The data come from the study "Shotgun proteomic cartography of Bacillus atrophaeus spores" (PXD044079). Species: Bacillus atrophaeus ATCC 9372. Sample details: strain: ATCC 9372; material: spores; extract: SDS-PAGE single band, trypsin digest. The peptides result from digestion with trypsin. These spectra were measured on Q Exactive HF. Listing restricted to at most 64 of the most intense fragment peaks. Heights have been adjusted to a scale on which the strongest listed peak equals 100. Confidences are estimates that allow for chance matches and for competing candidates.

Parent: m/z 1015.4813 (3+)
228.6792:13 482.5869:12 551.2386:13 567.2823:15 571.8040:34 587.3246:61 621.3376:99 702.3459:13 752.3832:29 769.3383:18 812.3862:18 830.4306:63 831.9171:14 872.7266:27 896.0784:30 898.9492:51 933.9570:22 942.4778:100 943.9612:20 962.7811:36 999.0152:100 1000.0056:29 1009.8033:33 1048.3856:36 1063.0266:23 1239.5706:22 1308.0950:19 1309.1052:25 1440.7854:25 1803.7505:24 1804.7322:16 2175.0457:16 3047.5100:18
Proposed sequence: SASIAHDSC[+47.9847]QISHGVFDVGNRIDNLNAR
Match confidence: 40%
Alternative assignments: nothing close
Observed mass: 3043.422 Da
Matched peaks: b6 (567.2823); y10++ (571.8040); y5 (587.3246); y11++ (621.3376); y6 (702.3459); y13++ (752.3832); b8 (769.3383); y15++ (830.4306); y16++ (898.9492); y17-NH3++ (933.9570); y17++ (942.4778); y26+++ (962.7811); y18++ (999.0152); prec-NH3+++ (1009.8033); b10 (1048.3856); y22++ (1239.5706); y23++ (1308.0950); b17 (1803.7505)